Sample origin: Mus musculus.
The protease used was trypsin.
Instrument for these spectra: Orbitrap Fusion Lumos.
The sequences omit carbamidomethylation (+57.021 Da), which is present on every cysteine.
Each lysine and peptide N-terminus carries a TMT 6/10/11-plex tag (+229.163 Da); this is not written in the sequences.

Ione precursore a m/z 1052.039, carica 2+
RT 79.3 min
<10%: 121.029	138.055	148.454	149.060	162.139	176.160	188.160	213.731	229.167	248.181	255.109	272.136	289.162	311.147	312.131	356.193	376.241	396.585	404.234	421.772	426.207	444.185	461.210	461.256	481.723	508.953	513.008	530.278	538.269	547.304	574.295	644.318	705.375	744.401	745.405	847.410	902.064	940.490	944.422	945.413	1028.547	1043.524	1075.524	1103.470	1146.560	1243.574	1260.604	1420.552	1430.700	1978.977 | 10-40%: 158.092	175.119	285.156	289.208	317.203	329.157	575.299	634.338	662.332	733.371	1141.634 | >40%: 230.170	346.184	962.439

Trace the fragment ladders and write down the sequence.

Taking the precursor at m/z 1052.039 with its charge of 2+, we get a neutral mass of 2102.063 Da.

The y series is read from the C-terminus and starts from water plus a proton (19.018):
y1 175.119: +156.101 = R
y2 289.162: +114.043 = N
y3 346.184: +57.022 = G
y4 461.210: +115.026 = D
y5 574.295: +113.085 = L/I
y7 744.401: +170.106 = a gap consistent with A + V, or G + L/I
y(n) 1028.547: +284.146 = a gap consistent with F + H, or Q + R
y(n) 1141.634: +113.087 = L/I
Remaining mass between the last y ion and MH+: 961.44 = an unassigned stretch

The b-ion series, read from the N-terminus, with a start of 1.007 (one proton):
b1 317.203: +316.196 = S with the terminal +229.16
b2 404.234: +87.031 = S
b3 461.256: +57.022 = G
b4 575.299: +114.043 = N
b5 662.332: +87.033 = S
b6 733.371: +71.039 = A
b7 847.410: +114.039 = N
b8 962.439: +115.029 = D
b9 1075.524: +113.085 = L/I
b10 1146.560: +71.036 = A
b11 1260.604: +114.044 = N
b13 1430.700: +170.096 = a gap consistent with A + V, or G + L/I

Across the two ladders, b 1260.604 to the complement of y 744.401: 99.07 = V
Across the two ladders, b 1430.700 to the complement of y 744.401: 71.02 = A
Across the two ladders, b 1430.700 to the complement of y 574.295: 99.08 = V

Peptide: SSGNSANDLANVAVIDGNR | calculated mass: 2102.056 Da. Telling L from I takes more than these masses.

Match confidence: 99%
Assigned peaks:
175.119 y1
289.162 y2
346.184 y3
461.210 y4
574.295 y5
744.401 y7
1028.547 y10
1141.634 y11
317.203 b1
404.234 b2
461.256 b3
575.299 b4
662.332 b5
733.371 b6
847.410 b7
962.439 b8
1075.524 b9
1146.560 b10
1260.604 b11
1430.700 b13
158.092 y1-NH3
272.136 y2-NH3
329.157 y3-NH3
444.185 y4-NH3
940.490 y9-NH3
644.318 b5-H2O
944.422 b8-H2O
945.413 b8-NH3
1243.574 b11-NH3
289.208 a1
376.241 a2
547.304 a4
634.338 a5
705.375 a6
1043.524 prec-NH3²⁺
285.156 internal ANV
356.193 internal ANVA
230.170 cleaved tag